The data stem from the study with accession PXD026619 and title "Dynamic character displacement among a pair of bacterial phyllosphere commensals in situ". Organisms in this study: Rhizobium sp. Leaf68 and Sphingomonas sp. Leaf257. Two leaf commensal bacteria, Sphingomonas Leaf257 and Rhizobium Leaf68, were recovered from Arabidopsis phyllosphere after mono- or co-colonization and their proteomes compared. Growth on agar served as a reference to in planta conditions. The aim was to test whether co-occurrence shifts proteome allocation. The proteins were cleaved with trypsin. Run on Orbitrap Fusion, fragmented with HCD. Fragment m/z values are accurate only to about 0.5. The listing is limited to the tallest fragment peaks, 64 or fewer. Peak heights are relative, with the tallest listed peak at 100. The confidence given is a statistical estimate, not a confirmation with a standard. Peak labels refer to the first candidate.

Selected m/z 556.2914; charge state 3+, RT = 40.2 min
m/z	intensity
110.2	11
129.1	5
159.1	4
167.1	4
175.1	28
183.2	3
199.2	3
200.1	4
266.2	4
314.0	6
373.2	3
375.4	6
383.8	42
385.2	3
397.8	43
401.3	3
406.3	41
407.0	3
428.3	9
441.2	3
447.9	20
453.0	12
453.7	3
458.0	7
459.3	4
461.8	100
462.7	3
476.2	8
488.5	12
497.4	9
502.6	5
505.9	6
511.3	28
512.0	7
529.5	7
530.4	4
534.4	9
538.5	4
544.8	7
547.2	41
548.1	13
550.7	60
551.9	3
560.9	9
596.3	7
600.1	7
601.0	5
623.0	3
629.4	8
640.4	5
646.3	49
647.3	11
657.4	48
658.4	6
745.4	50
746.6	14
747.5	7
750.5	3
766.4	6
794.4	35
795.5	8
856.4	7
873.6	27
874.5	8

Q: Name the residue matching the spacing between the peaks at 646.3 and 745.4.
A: A difference of 99.1 is observed; it matches valine (V), residue mass 99.1.

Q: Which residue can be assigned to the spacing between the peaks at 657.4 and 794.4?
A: Observed difference: 137.0. Matching residue: histidine (H). Residue mass: 137.1.

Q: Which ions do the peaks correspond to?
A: immonium H = 110.2, a1 = 129.1, immonium W = 159.1, y1 = 175.1, b7++ = 397.8, b3 = 401.3, y7-H2O++ = 428.3, b8-H2O++ = 453.0, b8++ = 461.8, y3 = 476.2, y8++ = 505.9, b9++ or b4-H2O = 511.3, y9++ = 534.4, y4 = 547.2, y4 iso1 = 548.1, prec-H2O+++ = 550.7, b10++ or y10-H2O++ = 560.9, b11++ = 596.3, a6 or y5-NH3 = 629.4, y5 = 646.3, y5 iso1 = 647.3, b6 = 657.4, b6 iso1 = 658.4, y6 = 745.4, y6 iso1 = 746.6, b7 = 794.4, b7 iso1 = 795.5, y7-NH3 = 856.4, y7 = 873.6, y7 iso1 = 874.5

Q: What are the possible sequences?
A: RLMQAGHQVVAWDR, firm, 99%

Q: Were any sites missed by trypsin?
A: Missed after R1; count 1.

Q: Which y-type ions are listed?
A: y1, y3, y4, y5, y6, y7, y8 and y9.

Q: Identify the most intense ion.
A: The ion b8++ accounts for m/z 461.8: the first 8 residues (RLMQAGHQ), charge 2+.